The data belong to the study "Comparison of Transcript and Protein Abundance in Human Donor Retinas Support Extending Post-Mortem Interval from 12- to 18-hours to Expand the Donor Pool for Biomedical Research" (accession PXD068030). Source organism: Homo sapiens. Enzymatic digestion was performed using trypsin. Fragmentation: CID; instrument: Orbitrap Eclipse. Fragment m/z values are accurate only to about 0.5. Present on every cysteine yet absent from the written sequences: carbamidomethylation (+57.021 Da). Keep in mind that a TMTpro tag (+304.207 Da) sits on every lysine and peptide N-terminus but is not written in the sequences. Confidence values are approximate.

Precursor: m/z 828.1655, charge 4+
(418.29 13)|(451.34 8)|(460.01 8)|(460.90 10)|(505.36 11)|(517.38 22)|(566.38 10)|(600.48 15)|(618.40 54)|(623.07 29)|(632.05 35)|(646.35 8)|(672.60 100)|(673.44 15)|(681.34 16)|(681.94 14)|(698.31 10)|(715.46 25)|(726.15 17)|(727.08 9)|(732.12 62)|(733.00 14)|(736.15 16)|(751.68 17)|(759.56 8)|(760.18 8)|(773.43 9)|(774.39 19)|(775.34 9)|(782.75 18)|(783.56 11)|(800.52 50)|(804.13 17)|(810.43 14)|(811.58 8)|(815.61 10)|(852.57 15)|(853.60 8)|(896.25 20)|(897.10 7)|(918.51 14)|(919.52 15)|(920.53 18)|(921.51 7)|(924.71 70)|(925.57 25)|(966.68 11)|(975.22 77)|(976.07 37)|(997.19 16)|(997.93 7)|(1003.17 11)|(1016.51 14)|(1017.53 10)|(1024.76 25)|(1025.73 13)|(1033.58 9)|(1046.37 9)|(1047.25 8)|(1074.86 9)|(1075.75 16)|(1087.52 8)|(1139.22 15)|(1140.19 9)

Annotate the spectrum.
517.38 y4; 632.05 b8++; 646.35 y5; 732.12 b10++; 773.43 b4; 774.39 y7; 775.34 y7 iso1; 852.57 y16++; 896.25 y17++; 920.53 b5; 921.51 b5 iso1; 924.71 y18++; 975.22 y19++; 1016.51 y9; 1017.53 y9 iso1; 1024.76 y20++; 1033.58 b6; 1087.52 y10; 1139.22 y22++

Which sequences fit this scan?
SYFAFLQTVTGSGMSEVIANQGAENVER (confidence 99%)

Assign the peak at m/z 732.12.
The signal at m/z 732.12 is annotated b10++: the first 10 residues (SYFAFLQTVT), charge 2+.

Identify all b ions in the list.
b4, b5, b6, b8 and b10.

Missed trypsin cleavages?
Zero.

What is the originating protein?
Exportin-T (XPOT, O43592), residues 797 to 824.